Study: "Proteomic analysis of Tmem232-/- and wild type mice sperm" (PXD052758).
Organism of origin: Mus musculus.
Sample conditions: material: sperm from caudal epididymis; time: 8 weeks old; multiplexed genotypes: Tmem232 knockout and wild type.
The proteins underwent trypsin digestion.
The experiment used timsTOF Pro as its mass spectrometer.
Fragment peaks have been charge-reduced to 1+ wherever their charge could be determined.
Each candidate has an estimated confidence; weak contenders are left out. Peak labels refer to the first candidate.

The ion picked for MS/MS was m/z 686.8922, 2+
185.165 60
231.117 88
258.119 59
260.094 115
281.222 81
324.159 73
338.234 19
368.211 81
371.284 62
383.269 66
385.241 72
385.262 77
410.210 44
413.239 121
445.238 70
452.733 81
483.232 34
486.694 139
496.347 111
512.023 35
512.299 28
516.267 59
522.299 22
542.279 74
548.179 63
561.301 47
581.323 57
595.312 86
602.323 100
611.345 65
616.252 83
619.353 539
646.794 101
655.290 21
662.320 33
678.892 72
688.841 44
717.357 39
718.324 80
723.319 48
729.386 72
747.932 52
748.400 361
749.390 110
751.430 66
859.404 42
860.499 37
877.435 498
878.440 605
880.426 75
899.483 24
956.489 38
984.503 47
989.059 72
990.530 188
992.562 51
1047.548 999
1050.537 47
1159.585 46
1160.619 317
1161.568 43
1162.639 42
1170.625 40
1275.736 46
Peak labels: [(1047.548, "y9"), (619.353, "y5"), (877.435, "y7"), (748.400, "y6"), (1160.619, "y10"), (990.530, "y8"), (413.239, "int(LGIE)"), (496.347, "b5"), (602.323, "y5-NH3"), (383.269, "b4"), (185.165, "a2"), (522.299, "y4")]
Top hit: VLLGIEEPLFSR
Match probability: 99%
Elemental formula: C64H105N15O18; Calculated monoisotopic mass: 1371.7762 Da; Intensity explained: 48%; Protein: Sterile alpha motif domain-containing protein 15 (Samd15, F6XZJ7); Protein's organism: Mus musculus